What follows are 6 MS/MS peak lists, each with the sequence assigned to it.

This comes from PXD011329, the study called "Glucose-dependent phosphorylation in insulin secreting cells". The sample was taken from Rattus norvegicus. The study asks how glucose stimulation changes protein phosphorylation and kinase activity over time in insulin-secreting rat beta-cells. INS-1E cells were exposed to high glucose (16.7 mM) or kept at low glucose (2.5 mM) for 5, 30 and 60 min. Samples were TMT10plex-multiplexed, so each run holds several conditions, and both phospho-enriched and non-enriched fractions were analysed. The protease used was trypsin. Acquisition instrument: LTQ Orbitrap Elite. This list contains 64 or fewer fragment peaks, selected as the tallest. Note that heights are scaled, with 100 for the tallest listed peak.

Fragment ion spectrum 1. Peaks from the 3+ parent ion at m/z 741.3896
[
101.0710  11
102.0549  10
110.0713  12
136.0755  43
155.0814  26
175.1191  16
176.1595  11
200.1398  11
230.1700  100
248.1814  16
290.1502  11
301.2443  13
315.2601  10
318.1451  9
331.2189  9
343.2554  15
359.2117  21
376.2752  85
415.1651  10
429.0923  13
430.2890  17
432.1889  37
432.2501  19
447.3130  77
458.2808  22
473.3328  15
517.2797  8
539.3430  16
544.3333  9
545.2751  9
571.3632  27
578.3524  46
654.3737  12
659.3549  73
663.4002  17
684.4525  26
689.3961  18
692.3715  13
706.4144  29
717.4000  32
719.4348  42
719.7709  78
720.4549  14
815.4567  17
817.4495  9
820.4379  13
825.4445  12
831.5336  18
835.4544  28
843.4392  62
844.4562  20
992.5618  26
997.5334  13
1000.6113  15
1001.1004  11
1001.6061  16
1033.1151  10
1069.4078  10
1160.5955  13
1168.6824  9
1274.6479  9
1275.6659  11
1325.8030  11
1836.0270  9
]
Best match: (+229.16)-ISNDPSPGYNIEQMAK(+229.16), confident
Error: +0.7 ppm
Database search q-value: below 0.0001
Source protein: tRNA N6-adenosine threonylcarbamoyltransferase (Osgep, Q9WVS2)
Ions assigned:
[
101.0710  11 <imm(Q)>
102.0549  10 <imm(E)>
110.0713  12 <n/a>
136.0755  43 <imm(Y)>
155.0814  26 <n/a>
175.1191  16 <n/a>
176.1595  11 <n/a>
200.1398  11 <n/a>
230.1700  100 <whole tag>
248.1814  16 <n/a>
290.1502  11 <n/a>
301.2443  13 <n/a>
315.2601  10 <a1>
318.1451  9 <internal PGY>
331.2189  9 <n/a>
343.2554  15 <b1>
359.2117  21 <n/a>
376.2752  85 <y1>
415.1651  10 <n/a>
429.0923  13 <n/a>
430.2890  17 <b2>
432.1889  37 <internal PGYN>
432.2501  19 <n/a>
447.3130  77 <y2>
458.2808  22 <n/a>
473.3328  15 <n/a>
517.2797  8 <n/a>
539.3430  16 <n/a>
544.3333  9 <b3>
545.2751  9 <internal PGYNI>
571.3632  27 <n/a>
578.3524  46 <y3>
654.3737  12 <n/a>
659.3549  73 <b4>
663.4002  17 <n/a>
684.4525  26 <n/a>
689.3961  18 <y4-NH3>
692.3715  13 <n/a>
706.4144  29 <y4>
717.4000  32 <n/a>
719.4348  42 <n/a>
719.7709  78 <n/a>
720.4549  14 <n/a>
815.4567  17 <n/a>
817.4495  9 <y5-H2O>
820.4379  13 <n/a>
825.4445  12 <b6-H2O>
831.5336  18 <n/a>
835.4544  28 <y5>
843.4392  62 <b6>
844.4562  20 <n/a>
992.5618  26 <n/a>
997.5334  13 <b8>
1000.6113  15 <n/a>
1001.1004  11 <n/a>
1001.6061  16 <n/a>
1033.1151  10 <n/a>
1069.4078  10 <n/a>
1160.5955  13 <b9>
1168.6824  9 <n/a>
1274.6479  9 <n/a>
1275.6659  11 <n/a>
1325.8030  11 <n/a>
1836.0270  9 <n/a>
]

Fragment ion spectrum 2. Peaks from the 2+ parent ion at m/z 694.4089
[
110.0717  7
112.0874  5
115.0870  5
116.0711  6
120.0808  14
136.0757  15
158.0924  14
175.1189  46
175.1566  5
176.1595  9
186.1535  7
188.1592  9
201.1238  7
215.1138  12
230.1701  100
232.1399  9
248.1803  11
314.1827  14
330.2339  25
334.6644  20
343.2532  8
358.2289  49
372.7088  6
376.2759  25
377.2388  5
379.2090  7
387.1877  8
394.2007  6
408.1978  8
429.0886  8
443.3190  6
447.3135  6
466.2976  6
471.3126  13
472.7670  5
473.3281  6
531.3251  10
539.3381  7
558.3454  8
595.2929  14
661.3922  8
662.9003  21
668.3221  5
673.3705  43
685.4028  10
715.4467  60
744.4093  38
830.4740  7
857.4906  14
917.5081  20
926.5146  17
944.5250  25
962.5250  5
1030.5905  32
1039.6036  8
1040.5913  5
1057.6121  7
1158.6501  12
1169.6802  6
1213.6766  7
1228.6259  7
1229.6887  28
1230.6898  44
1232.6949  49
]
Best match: (+229.16)-QLSDAISIVGR, confident
Error: -0.1 ppm
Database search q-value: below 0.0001
Source protein: Exportin-2 (Cse1l, A0ABK0L107)
Ions assigned:
[
110.0717  7 <n/a>
112.0874  5 <imm(R-NH3)>
115.0870  5 <n/a>
116.0711  6 <n/a>
120.0808  14 <n/a>
136.0757  15 <n/a>
158.0924  14 <y1-NH3>
175.1189  46 <y1>
175.1566  5 <n/a>
176.1595  9 <n/a>
186.1535  7 <n/a>
188.1592  9 <n/a>
201.1238  7 <internal LS>
215.1138  12 <y2-NH3>
230.1701  100 <whole tag>
232.1399  9 <y2>
248.1803  11 <n/a>
314.1827  14 <y3-NH3>
330.2339  25 <a1>
334.6644  20 <n/a>
343.2532  8 <n/a>
358.2289  49 <b1>
372.7088  6 <n/a>
376.2759  25 <n/a>
377.2388  5 <n/a>
379.2090  7 <n/a>
387.1877  8 <internal LSDA>
394.2007  6 <n/a>
408.1978  8 <n/a>
429.0886  8 <n/a>
443.3190  6 <a2>
447.3135  6 <n/a>
466.2976  6 <n/a>
471.3126  13 <b2>
472.7670  5 <n/a>
473.3281  6 <n/a>
531.3251  10 <y5>
539.3381  7 <n/a>
558.3454  8 <b3>
595.2929  14 <n/a>
661.3922  8 <n/a>
662.9003  21 <n/a>
668.3221  5 <n/a>
673.3705  43 <b4>
685.4028  10 <parent-H2O++>
715.4467  60 <y7>
744.4093  38 <b5>
830.4740  7 <y8>
857.4906  14 <b6>
917.5081  20 <y9>
926.5146  17 <b7-H2O>
944.5250  25 <b7>
962.5250  5 <n/a>
1030.5905  32 <y10>
1039.6036  8 <b8-H2O>
1040.5913  5 <b8-NH3>
1057.6121  7 <b8>
1158.6501  12 <n/a>
1169.6802  6 <n/a>
1213.6766  7 <n/a>
1228.6259  7 <n/a>
1229.6887  28 <n/a>
1230.6898  44 <n/a>
1232.6949  49 <n/a>
]

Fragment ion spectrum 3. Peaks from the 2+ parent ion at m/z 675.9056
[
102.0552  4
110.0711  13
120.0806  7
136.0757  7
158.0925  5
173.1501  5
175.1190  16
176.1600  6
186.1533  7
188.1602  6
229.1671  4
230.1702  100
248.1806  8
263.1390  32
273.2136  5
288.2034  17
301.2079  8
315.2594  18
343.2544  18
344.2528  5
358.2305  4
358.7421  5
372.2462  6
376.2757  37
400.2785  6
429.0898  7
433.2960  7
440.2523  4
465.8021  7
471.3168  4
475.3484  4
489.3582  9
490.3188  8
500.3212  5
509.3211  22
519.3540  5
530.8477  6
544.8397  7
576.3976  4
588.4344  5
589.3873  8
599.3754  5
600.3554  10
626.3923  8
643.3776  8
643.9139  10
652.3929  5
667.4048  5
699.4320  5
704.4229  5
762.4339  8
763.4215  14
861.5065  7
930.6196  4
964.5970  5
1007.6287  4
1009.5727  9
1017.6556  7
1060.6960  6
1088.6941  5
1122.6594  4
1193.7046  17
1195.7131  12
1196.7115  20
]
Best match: (+229.16)-AAVEVFEK(+229.16), fairly confident
Error: +0.4 ppm
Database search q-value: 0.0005
Ions assigned:
[
102.0552  4 <imm(E)>
110.0711  13 <n/a>
120.0806  7 <imm(F)>
136.0757  7 <n/a>
158.0925  5 <n/a>
173.1501  5 <n/a>
175.1190  16 <n/a>
176.1600  6 <n/a>
186.1533  7 <n/a>
188.1602  6 <n/a>
229.1671  4 <n/a>
230.1702  100 <whole tag>
248.1806  8 <n/a>
263.1390  32 <n/a>
273.2136  5 <a1>
288.2034  17 <n/a>
301.2079  8 <b1>
315.2594  18 <n/a>
343.2544  18 <n/a>
344.2528  5 <a2>
358.2305  4 <n/a>
358.7421  5 <n/a>
372.2462  6 <b2>
376.2757  37 <y1>
400.2785  6 <n/a>
429.0898  7 <n/a>
433.2960  7 <n/a>
440.2523  4 <n/a>
465.8021  7 <n/a>
471.3168  4 <b3>
475.3484  4 <n/a>
489.3582  9 <n/a>
490.3188  8 <n/a>
500.3212  5 <n/a>
509.3211  22 <n/a>
519.3540  5 <n/a>
530.8477  6 <n/a>
544.8397  7 <n/a>
576.3976  4 <n/a>
588.4344  5 <n/a>
589.3873  8 <n/a>
599.3754  5 <n/a>
600.3554  10 <b4>
626.3923  8 <n/a>
643.3776  8 <n/a>
643.9139  10 <n/a>
652.3929  5 <y3>
667.4048  5 <parent-NH3++>
699.4320  5 <b5>
704.4229  5 <n/a>
762.4339  8 <n/a>
763.4215  14 <n/a>
861.5065  7 <n/a>
930.6196  4 <n/a>
964.5970  5 <n/a>
1007.6287  4 <n/a>
1009.5727  9 <n/a>
1017.6556  7 <n/a>
1060.6960  6 <n/a>
1088.6941  5 <n/a>
1122.6594  4 <n/a>
1193.7046  17 <n/a>
1195.7131  12 <n/a>
1196.7115  20 <n/a>
]

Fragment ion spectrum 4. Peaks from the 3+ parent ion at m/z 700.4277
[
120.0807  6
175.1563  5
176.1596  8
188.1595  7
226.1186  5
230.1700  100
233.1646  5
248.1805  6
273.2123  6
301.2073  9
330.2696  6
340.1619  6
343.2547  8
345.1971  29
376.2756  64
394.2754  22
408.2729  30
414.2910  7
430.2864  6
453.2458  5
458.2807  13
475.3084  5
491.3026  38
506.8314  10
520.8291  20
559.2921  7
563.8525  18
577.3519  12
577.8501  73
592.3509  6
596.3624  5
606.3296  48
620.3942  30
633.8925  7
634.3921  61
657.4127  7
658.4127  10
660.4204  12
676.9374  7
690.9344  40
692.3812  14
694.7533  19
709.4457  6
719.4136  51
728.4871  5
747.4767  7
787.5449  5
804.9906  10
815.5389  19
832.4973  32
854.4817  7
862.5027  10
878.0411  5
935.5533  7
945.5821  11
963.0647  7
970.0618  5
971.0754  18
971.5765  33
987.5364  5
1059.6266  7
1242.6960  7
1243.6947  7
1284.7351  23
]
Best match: (+229.16)-DLK(+229.16)PQNLLIDDK(+229.16), confident
Error: +0.3 ppm
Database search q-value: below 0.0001
Source protein: Cyclin-dependent kinase 1 (Cdk1, P39951)
Ions assigned:
[
120.0807  6 <n/a>
175.1563  5 <n/a>
176.1596  8 <n/a>
188.1595  7 <n/a>
226.1186  5 <internal PQ>
230.1700  100 <whole tag>
233.1646  5 <n/a>
248.1805  6 <n/a>
273.2123  6 <n/a>
301.2073  9 <n/a>
330.2696  6 <n/a>
340.1619  6 <internal PQN>
343.2547  8 <n/a>
345.1971  29 <b1>
376.2756  64 <y1>
394.2754  22 <n/a>
408.2729  30 <b3++>
414.2910  7 <n/a>
430.2864  6 <a2>
453.2458  5 <internal PQNL>
458.2807  13 <b2>
475.3084  5 <n/a>
491.3026  38 <y2>
506.8314  10 <n/a>
520.8291  20 <b5++>
559.2921  7 <n/a>
563.8525  18 <n/a>
577.3519  12 <n/a>
577.8501  73 <b6++>
592.3509  6 <n/a>
596.3624  5 <n/a>
606.3296  48 <y3>
620.3942  30 <n/a>
633.8925  7 <n/a>
634.3921  61 <b7++>
657.4127  7 <n/a>
658.4127  10 <n/a>
660.4204  12 <n/a>
676.9374  7 <n/a>
690.9344  40 <b8++>
692.3812  14 <n/a>
694.7533  19 <parent-NH3+++>
709.4457  6 <n/a>
719.4136  51 <y4>
728.4871  5 <n/a>
747.4767  7 <b9++>
787.5449  5 <a3>
804.9906  10 <b10++>
815.5389  19 <b3>
832.4973  32 <y5>
854.4817  7 <n/a>
862.5027  10 <b11++>
878.0411  5 <y11++>
935.5533  7 <n/a>
945.5821  11 <y6>
963.0647  7 <n/a>
970.0618  5 <n/a>
971.0754  18 <n/a>
971.5765  33 <n/a>
987.5364  5 <n/a>
1059.6266  7 <y7>
1242.6960  7 <n/a>
1243.6947  7 <n/a>
1284.7351  23 <y9>
]

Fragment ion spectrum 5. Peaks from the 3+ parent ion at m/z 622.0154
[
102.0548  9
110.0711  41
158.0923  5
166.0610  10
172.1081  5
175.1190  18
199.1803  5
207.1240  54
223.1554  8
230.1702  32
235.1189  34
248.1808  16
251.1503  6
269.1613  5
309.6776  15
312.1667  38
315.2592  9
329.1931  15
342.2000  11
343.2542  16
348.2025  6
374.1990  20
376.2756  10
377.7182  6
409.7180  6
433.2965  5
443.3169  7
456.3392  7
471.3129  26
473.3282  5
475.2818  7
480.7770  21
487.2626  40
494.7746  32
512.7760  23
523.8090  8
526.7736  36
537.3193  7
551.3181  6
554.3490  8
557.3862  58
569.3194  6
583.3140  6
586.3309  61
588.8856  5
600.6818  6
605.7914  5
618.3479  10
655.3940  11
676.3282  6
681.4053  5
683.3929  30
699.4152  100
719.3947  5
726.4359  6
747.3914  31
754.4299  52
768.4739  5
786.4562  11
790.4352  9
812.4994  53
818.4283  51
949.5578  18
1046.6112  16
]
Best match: (+229.16)-LQM(+15.99)EAPHIIVGTPGR, confident
Error: +0.2 ppm
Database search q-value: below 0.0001
Source protein: RNA helicase (Eif4a1, F7F7A6)
Ions assigned:
[
102.0548  9 <imm(E)>
110.0711  41 <imm(H)>
158.0923  5 <y1-NH3>
166.0610  10 <n/a>
172.1081  5 <n/a>
175.1190  18 <y1>
199.1803  5 <n/a>
207.1240  54 <internal PH-CO>
223.1554  8 <internal HI-CO>
230.1702  32 <whole tag>
235.1189  34 <internal PH>
248.1808  16 <n/a>
251.1503  6 <internal HI>
269.1613  5 <n/a>
309.6776  15 <n/a>
312.1667  38 <y3-NH3>
315.2592  9 <a1>
329.1931  15 <y3>
342.2000  11 <n/a>
343.2542  16 <b1>
348.2025  6 <internal PHI>
374.1990  20 <n/a>
376.2756  10 <n/a>
377.7182  6 <n/a>
409.7180  6 <n/a>
433.2965  5 <n/a>
443.3169  7 <a2>
456.3392  7 <n/a>
471.3129  26 <b2>
473.3282  5 <n/a>
475.2818  7 <y9++>
480.7770  21 <n/a>
487.2626  40 <y5>
494.7746  32 <n/a>
512.7760  23 <n/a>
523.8090  8 <y10++>
526.7736  36 <b7++>
537.3193  7 <n/a>
551.3181  6 <n/a>
554.3490  8 <b3-CH4SO>
557.3862  58 <n/a>
569.3194  6 <n/a>
583.3140  6 <b8++>
586.3309  61 <y6>
588.8856  5 <n/a>
600.6818  6 <parent-CH4SO+++>
605.7914  5 <n/a>
618.3479  10 <b3>
655.3940  11 <n/a>
676.3282  6 <n/a>
681.4053  5 <y7-H2O>
683.3929  30 <b4-CH4SO>
699.4152  100 <y7>
719.3947  5 <a4>
726.4359  6 <n/a>
747.3914  31 <b4>
754.4299  52 <b5-CH4SO>
768.4739  5 <n/a>
786.4562  11 <n/a>
790.4352  9 <a5>
812.4994  53 <y8>
818.4283  51 <b5>
949.5578  18 <y9>
1046.6112  16 <y10>
]

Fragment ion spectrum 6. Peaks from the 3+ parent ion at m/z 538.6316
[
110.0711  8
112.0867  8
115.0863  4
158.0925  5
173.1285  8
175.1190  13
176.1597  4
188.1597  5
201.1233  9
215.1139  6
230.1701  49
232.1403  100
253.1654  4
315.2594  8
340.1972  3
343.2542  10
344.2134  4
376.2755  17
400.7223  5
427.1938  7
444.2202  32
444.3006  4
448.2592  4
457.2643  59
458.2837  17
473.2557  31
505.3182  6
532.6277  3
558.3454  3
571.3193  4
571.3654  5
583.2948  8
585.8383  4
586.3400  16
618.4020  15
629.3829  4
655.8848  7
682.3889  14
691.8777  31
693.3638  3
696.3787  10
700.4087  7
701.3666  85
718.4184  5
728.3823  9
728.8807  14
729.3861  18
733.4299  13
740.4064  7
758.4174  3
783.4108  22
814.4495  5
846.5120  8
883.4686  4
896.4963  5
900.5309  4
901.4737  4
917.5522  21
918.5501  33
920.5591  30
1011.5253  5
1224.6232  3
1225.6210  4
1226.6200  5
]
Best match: (+229.16)-GGELDISLRPDGR, confident
Error: -0.4 ppm
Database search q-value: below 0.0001
Ions assigned:
[
110.0711  8 <n/a>
112.0867  8 <imm(R-NH3)>
115.0863  4 <n/a>
158.0925  5 <y1-NH3>
173.1285  8 <internal IS-CO>
175.1190  13 <y1>
176.1597  4 <n/a>
188.1597  5 <n/a>
201.1233  9 <internal IS>
215.1139  6 <y2-NH3>
230.1701  49 <whole tag>
232.1403  100 <y2>
253.1654  4 <n/a>
315.2594  8 <n/a>
340.1972  3 <n/a>
343.2542  10 <n/a>
344.2134  4 <b2>
376.2755  17 <n/a>
400.7223  5 <y7++>
427.1938  7 <y4-NH3>
444.2202  32 <y4>
444.3006  4 <n/a>
448.2592  4 <y8-H2O++>
457.2643  59 <y8++>
458.2837  17 <n/a>
473.2557  31 <b3>
505.3182  6 <n/a>
532.6277  3 <parent-H2O+++>
558.3454  3 <a4>
571.3193  4 <y10++>
571.3654  5 <n/a>
583.2948  8 <y5-NH3>
585.8383  4 <b9++>
586.3400  16 <b4>
618.4020  15 <n/a>
629.3829  4 <n/a>
655.8848  7 <n/a>
682.3889  14 <n/a>
691.8777  31 <b11++>
693.3638  3 <n/a>
696.3787  10 <y6-NH3>
700.4087  7 <n/a>
701.3666  85 <b5>
718.4184  5 <n/a>
728.3823  9 <n/a>
728.8807  14 <n/a>
729.3861  18 <n/a>
733.4299  13 <n/a>
740.4064  7 <n/a>
758.4174  3 <n/a>
783.4108  22 <y7-NH3>
814.4495  5 <b6>
846.5120  8 <n/a>
883.4686  4 <b7-H2O>
896.4963  5 <y8-NH3>
900.5309  4 <n/a>
901.4737  4 <n/a>
917.5522  21 <n/a>
918.5501  33 <n/a>
920.5591  30 <n/a>
1011.5253  5 <y9-NH3>
1224.6232  3 <n/a>
1225.6210  4 <n/a>
1226.6200  5 <n/a>
]